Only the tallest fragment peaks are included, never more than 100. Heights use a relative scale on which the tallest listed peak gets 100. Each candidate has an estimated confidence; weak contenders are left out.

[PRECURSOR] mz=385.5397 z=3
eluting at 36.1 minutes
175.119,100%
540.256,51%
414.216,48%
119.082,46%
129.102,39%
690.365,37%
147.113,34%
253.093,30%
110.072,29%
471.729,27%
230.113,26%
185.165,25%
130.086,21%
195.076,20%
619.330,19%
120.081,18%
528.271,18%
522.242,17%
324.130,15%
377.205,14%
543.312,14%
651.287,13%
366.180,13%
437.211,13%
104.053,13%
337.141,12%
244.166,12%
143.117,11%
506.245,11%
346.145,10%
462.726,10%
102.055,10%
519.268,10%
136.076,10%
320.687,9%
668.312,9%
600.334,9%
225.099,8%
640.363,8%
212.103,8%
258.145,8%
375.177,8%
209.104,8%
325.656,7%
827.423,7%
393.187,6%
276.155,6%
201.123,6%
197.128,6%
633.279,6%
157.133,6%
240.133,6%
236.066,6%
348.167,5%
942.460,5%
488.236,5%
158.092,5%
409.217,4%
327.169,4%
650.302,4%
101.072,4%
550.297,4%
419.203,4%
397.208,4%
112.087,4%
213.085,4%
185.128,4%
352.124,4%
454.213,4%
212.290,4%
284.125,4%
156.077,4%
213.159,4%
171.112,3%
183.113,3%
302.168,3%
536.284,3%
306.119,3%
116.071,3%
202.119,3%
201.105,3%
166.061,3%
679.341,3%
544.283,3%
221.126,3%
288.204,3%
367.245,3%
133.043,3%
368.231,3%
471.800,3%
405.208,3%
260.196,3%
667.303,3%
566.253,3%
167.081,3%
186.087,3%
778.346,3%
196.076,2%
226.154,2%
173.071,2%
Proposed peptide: VIDHAIETEK (confidence 99%)
Mods: none
Molecular formula: C50H83N13O18
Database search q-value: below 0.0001
Order not shown by the fragments: none
Labelled peaks:
m/z 102.055: imm(E)
m/z 110.072: imm(H)
m/z 129.102: y1-H2O
m/z 130.086: y1-NH3
m/z 147.113: y1
m/z 185.165: a2
m/z 213.159: b2
m/z 258.145: y2-H2O
m/z 276.155: y2
m/z 324.130: internal DHA
m/z 366.180: internal IDH
m/z 377.205: y3
m/z 405.208: y7-H2O 2+
m/z 414.216: y7 2+
m/z 437.211: internal IDHA
m/z 462.726: y8-H2O 2+
m/z 471.729: y8 2+
m/z 488.236: y4-H2O
m/z 506.245: y4
m/z 519.268: y9-H2O 2+
m/z 528.271: y9 2+
m/z 536.284: b5
m/z 619.330: y5
m/z 690.365: y6
m/z 827.423: y7
m/z 942.460: y8

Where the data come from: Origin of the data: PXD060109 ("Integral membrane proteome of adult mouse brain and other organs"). Species of origin: Mus musculus. Recorded for this sample: genotype: wild type; material: spleen; extract: integral membrane fraction (carbonate-extracted); time: adult. The protease here was trypsin.